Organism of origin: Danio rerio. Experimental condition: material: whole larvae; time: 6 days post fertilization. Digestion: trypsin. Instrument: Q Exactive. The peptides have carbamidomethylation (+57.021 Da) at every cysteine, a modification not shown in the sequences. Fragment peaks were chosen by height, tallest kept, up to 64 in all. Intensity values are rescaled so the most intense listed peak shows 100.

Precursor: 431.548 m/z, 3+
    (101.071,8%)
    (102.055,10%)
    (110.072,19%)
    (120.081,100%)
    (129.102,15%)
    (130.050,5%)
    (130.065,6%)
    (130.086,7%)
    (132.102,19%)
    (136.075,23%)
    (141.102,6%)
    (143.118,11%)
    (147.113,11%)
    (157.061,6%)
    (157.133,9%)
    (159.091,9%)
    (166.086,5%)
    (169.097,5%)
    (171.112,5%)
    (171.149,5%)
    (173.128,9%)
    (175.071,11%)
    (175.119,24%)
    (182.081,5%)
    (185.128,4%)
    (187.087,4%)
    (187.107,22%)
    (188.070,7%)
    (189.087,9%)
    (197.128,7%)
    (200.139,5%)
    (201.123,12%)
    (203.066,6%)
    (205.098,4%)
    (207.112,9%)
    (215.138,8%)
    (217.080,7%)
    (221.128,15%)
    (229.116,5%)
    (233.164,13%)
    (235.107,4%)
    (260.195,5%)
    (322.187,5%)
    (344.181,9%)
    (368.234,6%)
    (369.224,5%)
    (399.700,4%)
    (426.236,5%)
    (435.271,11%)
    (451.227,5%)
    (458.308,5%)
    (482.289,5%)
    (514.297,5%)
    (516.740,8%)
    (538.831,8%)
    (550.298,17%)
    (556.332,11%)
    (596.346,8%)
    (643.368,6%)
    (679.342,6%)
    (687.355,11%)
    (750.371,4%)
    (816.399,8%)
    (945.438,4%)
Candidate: IFSEEHDLFR (near certain)
Chemical formula: C59H85N15O18; Calculated mass: 1291.6197 Da; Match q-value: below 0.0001; Protein match: Long-chain specific acyl-CoA dehydrogenase, mitochondrial (acadl, Q7ZYX3); Location: 64-73; Taxon: Danio rerio; Residues the ladder does not order: I1-F2
Marked peaks: 102.055 imm(E), 110.072 imm(H), 120.081 imm(F), 175.119 y1, 233.164 a2, 322.187 y2, 344.181 y5++, 399.700 y6-H2O++, 435.271 y3, 516.740 y8++, 550.298 y4, 687.355 y5, 816.399 y6, 945.438 y7